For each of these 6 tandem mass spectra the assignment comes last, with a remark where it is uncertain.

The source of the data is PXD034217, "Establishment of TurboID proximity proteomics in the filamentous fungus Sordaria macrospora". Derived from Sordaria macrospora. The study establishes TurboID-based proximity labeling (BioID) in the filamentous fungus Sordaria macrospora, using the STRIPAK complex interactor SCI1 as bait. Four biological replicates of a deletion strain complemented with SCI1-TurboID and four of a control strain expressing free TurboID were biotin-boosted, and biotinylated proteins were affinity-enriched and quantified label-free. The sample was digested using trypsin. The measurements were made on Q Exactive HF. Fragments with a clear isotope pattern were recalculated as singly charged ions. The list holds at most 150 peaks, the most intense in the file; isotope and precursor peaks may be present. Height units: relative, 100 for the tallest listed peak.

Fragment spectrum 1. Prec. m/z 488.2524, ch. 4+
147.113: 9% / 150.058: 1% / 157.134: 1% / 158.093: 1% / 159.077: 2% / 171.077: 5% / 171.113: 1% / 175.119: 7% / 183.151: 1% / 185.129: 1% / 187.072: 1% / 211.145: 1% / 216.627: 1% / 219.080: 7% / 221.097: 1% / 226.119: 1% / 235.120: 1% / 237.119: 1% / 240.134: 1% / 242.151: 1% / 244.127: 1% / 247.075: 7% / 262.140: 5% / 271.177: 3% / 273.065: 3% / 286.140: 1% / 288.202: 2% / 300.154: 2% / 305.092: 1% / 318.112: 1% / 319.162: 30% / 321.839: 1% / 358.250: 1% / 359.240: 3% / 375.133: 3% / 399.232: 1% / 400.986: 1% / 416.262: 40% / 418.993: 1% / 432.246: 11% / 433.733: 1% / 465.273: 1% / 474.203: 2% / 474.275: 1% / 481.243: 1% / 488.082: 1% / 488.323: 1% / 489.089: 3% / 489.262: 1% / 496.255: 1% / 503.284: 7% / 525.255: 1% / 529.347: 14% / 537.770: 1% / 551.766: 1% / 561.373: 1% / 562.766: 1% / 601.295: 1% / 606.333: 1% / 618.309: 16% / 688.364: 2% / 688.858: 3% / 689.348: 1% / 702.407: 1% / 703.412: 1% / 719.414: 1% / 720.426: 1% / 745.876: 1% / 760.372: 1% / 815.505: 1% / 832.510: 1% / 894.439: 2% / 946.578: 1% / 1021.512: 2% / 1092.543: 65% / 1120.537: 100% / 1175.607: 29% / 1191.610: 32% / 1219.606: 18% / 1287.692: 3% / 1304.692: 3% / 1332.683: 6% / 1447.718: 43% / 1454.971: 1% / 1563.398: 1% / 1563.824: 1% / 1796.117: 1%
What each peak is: 147.113 y1 +K, 262.140 y2 +D, 319.162 y3 +G, 432.246 y4 +L, 216.627 y4(2+), 503.284 y5 +A, 618.309 y6 +D, 242.151 b3 +AGL, 1120.537 b11, 1219.606 b12 +V, 1332.683 b13 +I, 1447.718 b14 +D, 244.127 y2-H2O, 1092.543 a11, 1191.610 a12, 1304.692 a13, 157.134 int AL-CO, 159.077 int DA-CO, 171.113 int GL, 185.129 int AL, 187.072 int DA, 286.140 int LGD, 300.154 int IDA
Interpretation: AGLIFIGPSPEVIDALGDK with a calcium ion in place of two protons (+37.947 Da); the site is not settled
Est. probability: 90%
Organism: Sordaria macrospora

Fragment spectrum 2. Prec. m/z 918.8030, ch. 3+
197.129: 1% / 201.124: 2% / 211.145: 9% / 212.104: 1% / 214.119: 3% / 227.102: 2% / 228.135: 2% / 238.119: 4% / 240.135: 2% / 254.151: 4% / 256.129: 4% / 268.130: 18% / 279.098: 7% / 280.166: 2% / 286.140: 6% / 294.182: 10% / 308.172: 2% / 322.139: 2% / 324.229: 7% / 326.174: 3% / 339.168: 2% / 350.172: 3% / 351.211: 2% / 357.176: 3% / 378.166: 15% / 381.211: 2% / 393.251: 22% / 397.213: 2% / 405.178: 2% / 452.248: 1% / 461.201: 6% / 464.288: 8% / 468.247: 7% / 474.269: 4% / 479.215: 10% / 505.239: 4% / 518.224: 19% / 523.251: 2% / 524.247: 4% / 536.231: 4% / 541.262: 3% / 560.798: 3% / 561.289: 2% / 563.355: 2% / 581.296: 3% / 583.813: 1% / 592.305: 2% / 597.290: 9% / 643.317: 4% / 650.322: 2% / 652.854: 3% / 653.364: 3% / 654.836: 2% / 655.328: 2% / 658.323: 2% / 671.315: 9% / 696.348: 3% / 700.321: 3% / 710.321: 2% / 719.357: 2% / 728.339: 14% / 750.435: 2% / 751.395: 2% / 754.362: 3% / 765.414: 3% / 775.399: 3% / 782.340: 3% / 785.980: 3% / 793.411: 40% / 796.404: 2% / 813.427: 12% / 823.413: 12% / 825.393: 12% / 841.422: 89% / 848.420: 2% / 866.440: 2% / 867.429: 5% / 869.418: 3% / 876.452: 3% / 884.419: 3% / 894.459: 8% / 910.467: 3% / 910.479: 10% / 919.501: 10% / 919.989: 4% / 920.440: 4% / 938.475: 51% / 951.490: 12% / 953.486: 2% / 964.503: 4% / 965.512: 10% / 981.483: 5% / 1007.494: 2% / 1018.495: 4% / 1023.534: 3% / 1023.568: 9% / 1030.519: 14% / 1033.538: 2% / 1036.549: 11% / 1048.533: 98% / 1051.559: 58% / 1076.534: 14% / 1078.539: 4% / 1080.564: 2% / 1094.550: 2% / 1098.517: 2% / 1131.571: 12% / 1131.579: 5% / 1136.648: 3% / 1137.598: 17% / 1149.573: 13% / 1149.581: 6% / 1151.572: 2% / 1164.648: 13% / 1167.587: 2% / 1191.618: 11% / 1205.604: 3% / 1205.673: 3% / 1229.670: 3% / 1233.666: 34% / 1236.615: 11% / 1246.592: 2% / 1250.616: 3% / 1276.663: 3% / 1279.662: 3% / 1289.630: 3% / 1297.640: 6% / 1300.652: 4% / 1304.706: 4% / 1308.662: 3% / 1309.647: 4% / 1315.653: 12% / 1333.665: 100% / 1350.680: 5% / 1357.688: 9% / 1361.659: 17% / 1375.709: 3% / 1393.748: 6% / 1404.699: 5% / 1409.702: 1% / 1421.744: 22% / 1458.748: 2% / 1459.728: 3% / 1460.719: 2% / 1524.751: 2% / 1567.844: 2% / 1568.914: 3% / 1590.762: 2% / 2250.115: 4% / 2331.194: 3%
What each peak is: 294.182 y2 +FK, 381.211 y3 +S, 468.247 y4 +S, 597.290 y5 +E, 793.411 y7 +PV, 397.213 y7(2+), 894.459 y8 +T, 1048.533 y10 +PG, 1149.581 y11 +T, 1236.615 y12 +S, 1333.665 y13 +P, 1404.699 y14 +A, 1590.762 y16 +S[Formyl]A, 308.172 b3 +LGH, 524.247 b5 +SE, 671.315 b6 +F, 728.339 b7 +G, 841.422 b8 +L, 938.475 b9 +P, 1051.559 b10 +I, 1164.648 b11 +L, 1279.662 b12 +S[Formyl], 1421.744 b14 +AA, 775.399 y7-H2O, 876.452 y8-H2O, 1030.519 y10-H2O, 1131.571 y11-H2O, 1315.653 y13-H2O, 710.321 b7-H2O, 823.413 b8-H2O, 643.317 a6, 813.427 a8, 910.479 a9, 1023.568 a10, 1136.648 a11, 1393.748 a14, 197.129 int PV, 211.145 int LP, 238.119 int APS-H2O, 240.135 int AAP, 256.129 int APS, 268.130 int PST-H2O, 286.140 int PST, 322.139 int SSF, 324.229 int LPI, 326.174 int PVE, 357.176 int APST, 452.248 int PGTPV, 541.262 int PSTPGT, 581.296 int PGTPVE
Interpretation: LGHSEFGLPILS[Formyl]AAPSTPGTPVESSFK
Est. probability: 80%
Competing matches: another sequence or form 20%

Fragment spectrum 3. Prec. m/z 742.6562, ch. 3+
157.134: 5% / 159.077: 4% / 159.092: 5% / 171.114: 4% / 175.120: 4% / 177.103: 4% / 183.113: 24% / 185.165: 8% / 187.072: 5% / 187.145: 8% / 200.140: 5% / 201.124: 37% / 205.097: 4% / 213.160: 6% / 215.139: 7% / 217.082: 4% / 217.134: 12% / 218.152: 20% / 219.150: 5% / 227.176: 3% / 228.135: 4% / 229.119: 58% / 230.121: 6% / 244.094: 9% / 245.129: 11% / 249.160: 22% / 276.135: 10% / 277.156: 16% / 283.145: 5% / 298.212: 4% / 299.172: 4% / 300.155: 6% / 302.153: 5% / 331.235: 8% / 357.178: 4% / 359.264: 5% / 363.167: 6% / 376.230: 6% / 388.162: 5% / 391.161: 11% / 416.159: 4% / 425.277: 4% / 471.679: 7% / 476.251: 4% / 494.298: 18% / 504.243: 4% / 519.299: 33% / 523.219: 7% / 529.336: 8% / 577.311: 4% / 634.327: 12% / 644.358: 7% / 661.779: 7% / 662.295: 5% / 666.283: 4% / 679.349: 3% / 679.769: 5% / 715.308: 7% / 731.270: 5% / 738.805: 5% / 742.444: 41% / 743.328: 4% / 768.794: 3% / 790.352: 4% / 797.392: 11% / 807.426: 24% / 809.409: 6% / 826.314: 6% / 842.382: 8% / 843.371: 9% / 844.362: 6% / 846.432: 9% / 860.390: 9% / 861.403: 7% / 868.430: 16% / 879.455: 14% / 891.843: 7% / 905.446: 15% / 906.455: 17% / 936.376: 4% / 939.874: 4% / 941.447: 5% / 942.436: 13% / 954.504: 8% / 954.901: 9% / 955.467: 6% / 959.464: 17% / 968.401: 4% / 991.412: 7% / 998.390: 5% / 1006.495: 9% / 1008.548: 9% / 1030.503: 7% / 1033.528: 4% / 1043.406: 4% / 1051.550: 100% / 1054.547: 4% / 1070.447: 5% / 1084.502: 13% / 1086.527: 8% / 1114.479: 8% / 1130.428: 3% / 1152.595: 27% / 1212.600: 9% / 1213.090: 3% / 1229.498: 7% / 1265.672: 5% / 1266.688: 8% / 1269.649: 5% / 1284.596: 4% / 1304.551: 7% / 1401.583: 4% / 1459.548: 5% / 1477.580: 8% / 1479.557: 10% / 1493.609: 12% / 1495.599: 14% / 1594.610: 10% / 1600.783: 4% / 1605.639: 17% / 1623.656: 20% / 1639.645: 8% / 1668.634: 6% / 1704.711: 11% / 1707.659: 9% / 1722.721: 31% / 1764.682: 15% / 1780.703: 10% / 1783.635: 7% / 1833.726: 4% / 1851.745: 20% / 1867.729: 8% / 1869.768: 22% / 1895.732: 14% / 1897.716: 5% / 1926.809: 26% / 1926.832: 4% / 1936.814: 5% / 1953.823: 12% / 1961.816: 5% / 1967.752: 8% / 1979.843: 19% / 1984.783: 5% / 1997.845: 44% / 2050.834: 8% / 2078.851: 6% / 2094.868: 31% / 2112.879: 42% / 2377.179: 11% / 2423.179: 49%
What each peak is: 218.152 y2 +AK, 331.235 y3 +I, 519.299 y5 +GM, 634.327 y6 +D, 797.392 y7 +Y, 868.430 y8 +A, 1084.502 y10 +SE, 1284.596 y12 +TV, 1623.656 y15 +E[Cation:Ca]GD, 1722.721 y16 +V, 1869.768 y17 +F, 1926.809 y18 +G, 1997.845 y19 +A, 2112.879 y20 +D, 229.119 b2 +ID, 300.155 b3 +A, 357.178 b4 +G, 504.243 b5 +F, 1043.406 b10, 1229.498 b12 +VS, 1707.659 b16, 1764.682 b17 +G, 1895.732 b18 +M, 200.140 y2-H2O, 1605.639 y15-H2O, 1704.711 y16-H2O, 954.901 y18-H2O(2+), 1979.843 y19-H2O, 2094.868 y20-H2O, 201.124 a2, 476.251 a5, 1867.729 a18, 244.094 int DAG, 276.135 int AGF, 302.153 int GMI, 391.161 int DAGF, 230.121 b2 13C
Interpretation: IDAGFVEGDTVSEAYDGMIAK and a calcium ion in place of two protons (+37.947 Da), position not fixed by the fragments
Est. probability: 90%
Organism: Sordaria macrospora

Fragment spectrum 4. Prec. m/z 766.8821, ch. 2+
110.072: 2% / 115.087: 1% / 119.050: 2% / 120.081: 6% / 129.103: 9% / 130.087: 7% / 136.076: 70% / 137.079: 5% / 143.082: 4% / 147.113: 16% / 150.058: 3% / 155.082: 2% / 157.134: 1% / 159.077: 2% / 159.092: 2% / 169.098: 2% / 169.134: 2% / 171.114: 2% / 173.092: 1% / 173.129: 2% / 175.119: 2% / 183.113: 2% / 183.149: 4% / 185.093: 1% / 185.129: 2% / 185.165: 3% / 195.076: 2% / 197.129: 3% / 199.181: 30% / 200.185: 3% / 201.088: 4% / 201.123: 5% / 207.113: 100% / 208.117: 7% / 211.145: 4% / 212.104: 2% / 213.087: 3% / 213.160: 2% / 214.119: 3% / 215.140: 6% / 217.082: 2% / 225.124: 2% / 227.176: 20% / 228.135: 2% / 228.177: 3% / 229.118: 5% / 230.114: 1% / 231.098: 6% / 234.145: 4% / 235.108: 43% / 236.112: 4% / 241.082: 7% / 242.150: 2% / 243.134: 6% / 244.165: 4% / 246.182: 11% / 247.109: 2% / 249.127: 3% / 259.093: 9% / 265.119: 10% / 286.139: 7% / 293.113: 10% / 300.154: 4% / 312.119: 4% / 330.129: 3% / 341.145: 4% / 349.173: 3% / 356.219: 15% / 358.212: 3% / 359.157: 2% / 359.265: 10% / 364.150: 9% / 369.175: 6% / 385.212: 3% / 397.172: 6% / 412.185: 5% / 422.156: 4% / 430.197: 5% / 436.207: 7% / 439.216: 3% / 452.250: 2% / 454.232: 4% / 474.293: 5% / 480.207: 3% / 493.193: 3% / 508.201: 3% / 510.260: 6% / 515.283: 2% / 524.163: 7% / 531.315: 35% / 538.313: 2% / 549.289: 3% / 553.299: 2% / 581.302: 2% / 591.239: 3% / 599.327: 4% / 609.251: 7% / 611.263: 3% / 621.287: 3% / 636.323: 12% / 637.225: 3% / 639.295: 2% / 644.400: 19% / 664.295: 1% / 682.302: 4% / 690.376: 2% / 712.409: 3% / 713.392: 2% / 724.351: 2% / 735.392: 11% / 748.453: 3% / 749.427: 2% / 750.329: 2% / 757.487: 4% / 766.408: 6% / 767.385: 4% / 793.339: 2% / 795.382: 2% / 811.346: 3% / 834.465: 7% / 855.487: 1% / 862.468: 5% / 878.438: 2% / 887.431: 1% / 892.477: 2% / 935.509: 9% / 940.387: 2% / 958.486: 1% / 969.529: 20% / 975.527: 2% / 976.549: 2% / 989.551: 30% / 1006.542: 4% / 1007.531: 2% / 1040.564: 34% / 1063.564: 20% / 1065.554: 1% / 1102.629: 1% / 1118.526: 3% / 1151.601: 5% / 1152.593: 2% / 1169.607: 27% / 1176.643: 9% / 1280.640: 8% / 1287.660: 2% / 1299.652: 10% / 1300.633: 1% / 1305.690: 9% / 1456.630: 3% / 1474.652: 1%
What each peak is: 147.113 y1 +K, 246.182 y2 +V, 359.265 y3 +I, 474.293 y4 +D, 531.315 y5 +G, 644.400 y6 +L, 757.487 y7 +L, 969.529 y9 +N[Ammonia-loss]D, 1040.564 y10 +A, 1169.607 y11 +E, 235.108 b2 +AY, 364.150 b3 +E, 493.193 b4 +E, 129.103 y1-H2O, 130.087 y1-NH3, 855.487 y8-NH3, 1151.601 y11-H2O, 1280.640 y12-H2O, 207.113 a2, 171.114 int LG, 173.092 int EA-CO, 185.165 int IV-CO, 199.181 int LL-CO, 201.088 int EA, 201.123 int DL-CO, 213.160 int IV, 227.176 int LL, 229.118 int DL, 231.098 int EE-CO, 241.082 int EE-H2O, 259.093 int EE, 265.119 int YE-CO, 286.139 int LGD, 293.113 int YE, 312.119 int EEA-H2O, 330.129 int EEA, 385.212 int GDIV, 397.172 int AN[Ammonia-loss]DL, 422.156 int YEE, 136.076 imm. Y, 137.079 imm. Y 13C, 200.185 int LL-CO 13C, 208.117 a2 13C, 228.177 int LL 13C, 236.112 b2 13C
Interpretation: AYEEAN[Ammonia-loss]DLLGDIVK
Est. probability: 75%
Competing matches: another sequence or form 25%

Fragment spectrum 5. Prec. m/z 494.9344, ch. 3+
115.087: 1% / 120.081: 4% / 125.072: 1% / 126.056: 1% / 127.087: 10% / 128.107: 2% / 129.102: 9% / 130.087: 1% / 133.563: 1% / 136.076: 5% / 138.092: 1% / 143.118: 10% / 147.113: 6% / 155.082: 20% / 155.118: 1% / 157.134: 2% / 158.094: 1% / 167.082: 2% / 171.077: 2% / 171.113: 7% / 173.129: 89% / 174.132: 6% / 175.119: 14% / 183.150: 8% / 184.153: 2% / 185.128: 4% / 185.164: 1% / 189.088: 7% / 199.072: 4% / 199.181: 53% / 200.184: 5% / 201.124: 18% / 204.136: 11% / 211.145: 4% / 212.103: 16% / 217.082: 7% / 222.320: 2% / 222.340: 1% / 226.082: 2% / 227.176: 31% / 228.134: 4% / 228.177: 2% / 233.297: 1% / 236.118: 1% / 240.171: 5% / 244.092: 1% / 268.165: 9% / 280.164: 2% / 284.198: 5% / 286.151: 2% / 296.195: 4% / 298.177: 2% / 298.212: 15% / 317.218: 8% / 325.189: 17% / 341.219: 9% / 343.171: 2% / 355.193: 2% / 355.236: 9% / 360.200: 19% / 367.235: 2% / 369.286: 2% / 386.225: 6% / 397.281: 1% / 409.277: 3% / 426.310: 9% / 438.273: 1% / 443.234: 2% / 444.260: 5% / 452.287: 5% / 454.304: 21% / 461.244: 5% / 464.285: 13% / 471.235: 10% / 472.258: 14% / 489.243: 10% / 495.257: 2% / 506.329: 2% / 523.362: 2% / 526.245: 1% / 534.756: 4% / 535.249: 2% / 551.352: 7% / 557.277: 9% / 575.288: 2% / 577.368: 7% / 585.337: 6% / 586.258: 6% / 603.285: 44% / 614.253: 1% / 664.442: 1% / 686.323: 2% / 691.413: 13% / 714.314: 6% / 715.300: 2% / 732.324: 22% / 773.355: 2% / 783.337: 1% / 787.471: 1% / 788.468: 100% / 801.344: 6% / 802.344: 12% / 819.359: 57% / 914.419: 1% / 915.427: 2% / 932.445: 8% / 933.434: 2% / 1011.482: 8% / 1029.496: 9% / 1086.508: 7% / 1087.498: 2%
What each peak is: 175.119 y1 +R, 360.200 y3 +GQ, 489.243 y4 +T[Formyl], 603.285 y5 +N, 732.324 y6 +E, 819.359 y7 +S, 932.445 y8 +L, 1029.496 y9 +P, 1086.508 y10 +G, 227.176 b2 +LL, 298.212 b3 +A, 397.281 b4 +V, 454.304 b5 +G, 551.352 b6 +P, 664.442 b7 +L, 158.094 y1-NH3, 286.151 y2-NH3, 343.171 y3-NH3, 471.235 y4-H2O, 236.118 y4-H2O(2+), 586.258 y5-NH3, 714.314 y6-H2O, 715.300 y6-NH3, 801.344 y7-H2O, 915.427 y8-NH3, 1011.482 y9-H2O, 534.756 y10-H2O(2+), 535.249 y10-NH3(2+), 199.181 a2, 369.286 a4, 426.310 a5, 523.362 a6, 127.087 int GP-CO, 143.118 int AV-CO, 155.082 int GP, 157.134 int LA-CO, 171.113 int AV, 173.129 int LS-CO, 183.150 int PL-CO, 185.128 int LA, 189.088 int SE-CO, 199.072 int SE-H2O, 201.124 int LS, 211.145 int PL, 217.082 int SE, 226.082 int EN-H2O, 228.134 int AVG, 244.092 int EN, 268.165 int GPL, 280.164 int PLS-H2O, 284.198 int LAV, 298.177 int PLS, 325.189 int AVGP, 341.219 int LAVG, 367.235 int VGPL, 174.132 int LS-CO 13C, 184.153 int PL-CO 13C, 200.184 a2 13C, 228.177 b2 13C
Interpretation: LLAVGPLSENT[Formyl]GQR
Est. probability: 90%
Modified residues: formylation on T11; Organism: Sordaria macrospora

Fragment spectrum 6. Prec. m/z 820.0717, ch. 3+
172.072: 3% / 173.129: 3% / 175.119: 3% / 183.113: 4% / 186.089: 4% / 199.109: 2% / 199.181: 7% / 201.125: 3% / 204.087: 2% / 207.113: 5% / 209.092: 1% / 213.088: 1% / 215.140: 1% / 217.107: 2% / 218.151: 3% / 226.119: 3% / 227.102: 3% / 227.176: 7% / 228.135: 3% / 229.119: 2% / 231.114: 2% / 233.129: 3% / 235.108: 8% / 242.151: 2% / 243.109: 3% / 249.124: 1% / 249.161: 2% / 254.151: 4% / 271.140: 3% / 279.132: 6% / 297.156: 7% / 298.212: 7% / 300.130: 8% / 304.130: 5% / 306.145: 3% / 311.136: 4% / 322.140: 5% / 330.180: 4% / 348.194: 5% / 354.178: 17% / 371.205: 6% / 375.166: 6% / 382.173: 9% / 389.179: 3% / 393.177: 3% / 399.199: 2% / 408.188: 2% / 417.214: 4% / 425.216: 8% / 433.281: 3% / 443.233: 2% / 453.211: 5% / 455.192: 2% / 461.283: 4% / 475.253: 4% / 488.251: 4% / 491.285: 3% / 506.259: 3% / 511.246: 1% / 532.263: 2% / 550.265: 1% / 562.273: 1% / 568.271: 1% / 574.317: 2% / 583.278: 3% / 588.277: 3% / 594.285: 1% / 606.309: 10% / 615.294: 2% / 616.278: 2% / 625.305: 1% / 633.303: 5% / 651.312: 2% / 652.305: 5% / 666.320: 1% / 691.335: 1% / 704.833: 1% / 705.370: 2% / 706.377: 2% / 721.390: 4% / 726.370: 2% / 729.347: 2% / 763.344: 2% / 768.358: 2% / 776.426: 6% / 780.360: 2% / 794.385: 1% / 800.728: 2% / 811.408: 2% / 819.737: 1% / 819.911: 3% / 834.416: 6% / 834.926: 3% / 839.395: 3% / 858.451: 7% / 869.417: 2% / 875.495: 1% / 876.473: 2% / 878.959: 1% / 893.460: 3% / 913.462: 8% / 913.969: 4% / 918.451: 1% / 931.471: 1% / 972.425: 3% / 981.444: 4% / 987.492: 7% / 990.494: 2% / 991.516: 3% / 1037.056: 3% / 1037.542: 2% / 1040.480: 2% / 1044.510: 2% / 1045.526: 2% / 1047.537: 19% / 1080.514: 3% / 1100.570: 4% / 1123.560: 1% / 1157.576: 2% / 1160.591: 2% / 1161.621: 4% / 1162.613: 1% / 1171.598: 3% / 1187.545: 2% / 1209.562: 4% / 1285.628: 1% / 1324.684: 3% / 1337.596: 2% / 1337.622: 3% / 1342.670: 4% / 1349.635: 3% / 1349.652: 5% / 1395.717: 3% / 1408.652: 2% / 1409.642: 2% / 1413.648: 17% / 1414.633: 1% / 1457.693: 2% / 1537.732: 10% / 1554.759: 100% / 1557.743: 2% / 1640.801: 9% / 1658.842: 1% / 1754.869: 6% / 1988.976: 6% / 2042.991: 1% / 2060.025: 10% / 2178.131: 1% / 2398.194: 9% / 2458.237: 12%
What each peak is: 218.151 y2 +AK, 475.253 y4 +EQ, 574.317 y5 +V, 721.390 y6 +F, 858.451 y7 +H, 987.492 y8 +E, 1100.570 y9 +I, 1171.598 y10 +A, 1457.693 y12 +D[Carbamidomethyl]N, 729.347 y12(2+), 1554.759 y13 +P, 834.416 y14(2+) +L, 1754.869 y15 +S, 913.462 y16(2+) +A, 1988.976 y17 +Y, 2060.025 y18 +A, 243.109 b3 +GAN, 300.130 b4 +G, 399.199 b5 +V, 633.303 b7 +AY, 869.417 b17(2+), 201.125 y2-NH3, 1537.732 y13-NH3, 2042.991 y18-NH3, 382.173 b5-NH3, 453.211 b6-NH3, 615.294 b7-H2O, 616.278 b7-NH3, 371.205 a5, 228.135 int GVA, 271.140 int NGV, 304.130 int YAS-H2O, 306.145 int AYA, 322.140 int YAS, 393.177 int AYAS, 455.192 int PD[Carbamidomethyl]NA, 568.271 int PD[Carbamidomethyl]NAI, 913.969 y16(2+) 13C
Interpretation: GANGVAYASLPD[Carbamidomethyl]NAIEHFVEQAK
Est. probability: 55%
Competing matches: another sequence or form 45%